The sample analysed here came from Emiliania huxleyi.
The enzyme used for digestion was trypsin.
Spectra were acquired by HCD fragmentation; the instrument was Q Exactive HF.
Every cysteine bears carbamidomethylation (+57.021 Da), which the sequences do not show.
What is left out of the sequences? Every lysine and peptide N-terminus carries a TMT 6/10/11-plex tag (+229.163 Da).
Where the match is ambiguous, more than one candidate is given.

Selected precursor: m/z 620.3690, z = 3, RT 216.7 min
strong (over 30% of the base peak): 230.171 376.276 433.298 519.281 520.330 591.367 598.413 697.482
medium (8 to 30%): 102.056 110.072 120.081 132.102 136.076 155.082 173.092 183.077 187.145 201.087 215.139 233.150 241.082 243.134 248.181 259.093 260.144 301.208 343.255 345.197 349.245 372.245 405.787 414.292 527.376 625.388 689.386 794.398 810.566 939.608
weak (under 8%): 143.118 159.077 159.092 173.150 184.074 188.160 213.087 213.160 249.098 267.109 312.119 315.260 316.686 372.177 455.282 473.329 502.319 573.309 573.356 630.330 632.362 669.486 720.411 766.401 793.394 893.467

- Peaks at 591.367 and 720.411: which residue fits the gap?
  The gap comes to 129.044. The residue that fits is glutamate (E), residue mass 129.043.

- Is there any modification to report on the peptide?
  No, there is none to report.

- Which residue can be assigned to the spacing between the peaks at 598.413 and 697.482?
  Subtraction gives 99.069, which matches the residue mass of valine (V) (99.068).

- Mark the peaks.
  y1 +K: 376.276
y2 +G: 433.298
y3 +S: 520.330
y4 +A: 591.367
y5 +E: 720.411
b1 +L: 343.255
b2 +A: 414.292
b3 +L: 527.376
b4 +A: 598.413
b5 +V: 697.482
b6 +I: 810.566
b7 +E: 939.608
y3-H2O: 502.319
y4-H2O: 573.356
a1: 315.260
a5: 669.486
internal AS: 159.077
internal EA-CO: 173.092
internal EA-H2O: 183.077
internal EA: 201.087
internal VI: 213.160
internal IE-CO: 215.139
internal EE-H2O: 241.082
internal IE: 243.134
internal EE: 259.093
internal IEE: 372.177
imm(E): 102.056
tag ion: 230.171

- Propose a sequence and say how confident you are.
  LALAVIEEAEASGK, probability 0.99